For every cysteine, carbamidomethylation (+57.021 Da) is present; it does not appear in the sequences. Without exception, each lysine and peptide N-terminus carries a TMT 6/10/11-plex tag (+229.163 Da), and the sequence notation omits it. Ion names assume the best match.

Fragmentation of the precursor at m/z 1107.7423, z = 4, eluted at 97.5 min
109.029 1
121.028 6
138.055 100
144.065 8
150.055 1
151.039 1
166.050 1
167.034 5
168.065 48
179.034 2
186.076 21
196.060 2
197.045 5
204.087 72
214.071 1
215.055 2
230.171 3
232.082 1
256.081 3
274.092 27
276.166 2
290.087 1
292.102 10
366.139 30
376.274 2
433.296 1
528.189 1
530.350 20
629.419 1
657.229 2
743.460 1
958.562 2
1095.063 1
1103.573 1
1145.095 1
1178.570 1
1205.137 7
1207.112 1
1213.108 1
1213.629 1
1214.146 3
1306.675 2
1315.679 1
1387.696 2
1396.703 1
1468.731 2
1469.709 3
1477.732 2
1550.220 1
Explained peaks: 376.274 y1 +K | 433.296 y2 +G | 530.350 y3 +P | 629.419 y4 +V | 743.460 y5 +N | 138.055 ox HexNAc fragment | 144.065 ox HexNAc fragment | 168.065 ox HexNAc-2H2O | 186.076 ox HexNAc-H2O | 204.087 ox HexNAc | 274.092 ox NeuAc-H2O | 292.102 ox NeuAc | 366.139 ox HexHexNAc | 528.189 ox Hex2HexNAc | 657.229 ox HexHexNAcNeuAc | 1205.137 Y1++ | 1306.675 Y2++ | 1387.696 Y3++ | 1468.731 Y4++ | 230.171 cleaved tag
Possible identities:
- NSSLCALCIGSANVPGK carrying about 2222 Da of N-glycan of unsettled composition [probable, 90%]

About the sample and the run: Sample origin: Canis lupus familiaris. The protease here was trypsin. Which instrument? Q Exactive Plus.